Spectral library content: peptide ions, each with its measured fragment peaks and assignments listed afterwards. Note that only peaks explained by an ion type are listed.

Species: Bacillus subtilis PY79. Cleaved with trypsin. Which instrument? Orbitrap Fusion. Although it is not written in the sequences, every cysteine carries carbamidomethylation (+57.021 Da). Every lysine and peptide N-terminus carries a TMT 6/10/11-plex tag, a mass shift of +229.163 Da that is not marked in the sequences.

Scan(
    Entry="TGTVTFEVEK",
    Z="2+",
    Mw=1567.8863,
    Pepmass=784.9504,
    mz=np.array([120.081, 230.171, 249.124, 303.224, 331.219, 376.277, 378.167, 388.241, 461.294, 471.278, 487.309, 489.289, 505.320, 560.362, 570.347, 588.358, 604.389, 661.410, 671.394, 689.405, 715.421, 733.432, 775.947, 808.479, 818.464, 836.473, 880.501, 937.521, 965.517, 981.548, 1036.589, 1064.584, 1080.615, 1193.626, 1238.686]),
    intensity=np.array([4, 100, 4, 12, 18, 45, 3, 12, 17, 5, 4, 40, 27, 18, 4, 29, 26, 5, 7, 30, 5, 18, 8, 9, 6, 19, 22, 17, 54, 30, 5, 19, 8, 15, 14]),
    ion=["F immonium", "cleaved tag", "int(TF)", "a1", "b1", "y1", "int(TFE)", "b2", "a3", "b3-H2O", "y2-H2O", "b3", "y2", "a4", "b4-H2O", "b4", "y3", "a5", "b5-H2O", "b5", "y4-H2O", "y4", "parent-H2O++", "a6", "b6-H2O", "b6", "y5", "a7", "b7", "y6", "a8", "b8", "y7", "b9", "y9"]
)
Probability correct: 0.99

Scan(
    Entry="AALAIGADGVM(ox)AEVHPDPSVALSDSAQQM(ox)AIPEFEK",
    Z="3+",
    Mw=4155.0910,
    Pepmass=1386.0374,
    mz=np.array([110.072, 213.088, 219.081, 227.103, 230.171, 237.135, 244.094, 256.167, 266.151, 273.213, 284.162, 301.208, 344.251, 350.147, 355.199, 372.246, 376.277, 457.335, 485.330, 496.242, 505.320, 528.373, 556.367, 567.280, 641.457, 652.388, 669.452, 726.474, 781.433, 797.511, 860.473, 878.484, 912.538, 969.558, 991.569, 1040.632, 1062.605, 1068.628, 1145.642, 1151.666, 1215.661, 1222.703, 1351.740, 1415.738, 1450.809, 1514.807, 1587.873, 1651.870, 1799.952, 1863.957, 2083.106]),
    intensity=np.array([14, 2, 2, 2, 21, 2, 2, 2, 2, 6, 2, 12, 5, 3, 4, 23, 15, 5, 29, 2, 8, 3, 51, 2, 5, 16, 29, 17, 3, 13, 3, 100, 23, 24, 7, 9, 6, 17, 5, 6, 4, 2, 6, 2, 7, 2, 4, 3, 9, 5, 2]),
    ion=["H immonium", "int(PD)", "int(M(ox)A)", "int(PE)", "cleaved tag", "int(VH)", "int(GAD)", "int(ALA)", "int(PSV-H2O)", "a1", "int(PSV)", "b1", "a2", "int(HPD)", "int(PSVA)", "b2", "y1", "a3", "b3", "int(PDPSV)", "y2", "a4", "b4", "int(PDPSVA)", "a5", "y3", "b5", "b6", "y4", "b7", "y5-H2O", "y5", "b8", "b9", "y6", "a10", "y7", "b10", "y8-CH4SO", "b11-CH4SO", "b11", "b12-CH4SO", "b13-CH4SO", "b13", "b14-CH4SO", "b14", "b15-CH4SO", "b15", "b17-CH4SO", "b17", "b20-CH4SO"]
)
Probability correct: 0.99

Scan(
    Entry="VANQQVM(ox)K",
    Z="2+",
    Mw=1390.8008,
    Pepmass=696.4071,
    mz=np.array([230.171, 301.244, 329.239, 372.282, 376.277, 400.277, 459.314, 486.325, 514.320, 523.312, 558.383, 614.384, 642.379, 664.410, 686.441, 687.898, 742.443, 770.437, 814.499, 841.511, 852.480, 869.506, 928.544, 952.544, 999.580, 1063.581]),
    intensity=np.array([71, 28, 24, 5, 15, 14, 24, 4, 14, 3, 13, 8, 18, 100, 10, 2, 9, 33, 6, 33, 2, 16, 12, 5, 28, 3]),
    ion=["cleaved tag", "a1", "b1", "a2", "y1", "b2", "y2-CH4SO", "a3", "b3", "y2", "y3-CH4SO", "a4", "b4", "parent-CH4SO++", "y4-CH4SO", "parent-NH3++", "a5", "b5", "y5-CH4SO", "a6", "b6-NH3", "b6", "y6-CH4SO", "b7-CH4SO", "y7-CH4SO", "y7"]
)
Probability correct: 0.99

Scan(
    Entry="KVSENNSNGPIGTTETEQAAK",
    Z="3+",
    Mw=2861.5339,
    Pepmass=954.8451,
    mz=np.array([230.171, 231.098, 268.166, 294.218, 376.277, 387.269, 429.303, 447.314, 451.791, 508.812, 518.352, 559.435, 587.430, 629.384, 646.411, 686.499, 775.453, 858.498, 874.579, 876.502, 902.573, 987.534, 1005.544, 1016.616, 1106.592, 1130.660, 1189.691, 1199.687, 1207.642, 1217.693, 1246.643, 1264.661, 1371.721, 1468.771, 1531.812]),
    intensity=np.array([65, 7, 7, 9, 63, 8, 9, 60, 22, 30, 66, 10, 32, 18, 42, 14, 32, 8, 8, 51, 18, 8, 29, 24, 39, 100, 50, 32, 17, 72, 8, 53, 26, 13, 11]),
    ion=["cleaved tag", "int(TE)", "int(GPI)", "b1++", "y1", "b3++", "y2-H2O", "y2", "b4++", "b5++", "y3", "a1", "b1", "y4-NH3", "y4", "b2", "y5", "y6-H2O", "a4", "y6", "b4", "y7-H2O", "y7", "b5", "y8", "b6", "a7", "b7-H2O", "y9", "b7", "y10-H2O", "y10", "b9-NH3", "b10-NH3", "y13"]
)
Probability correct: 0.90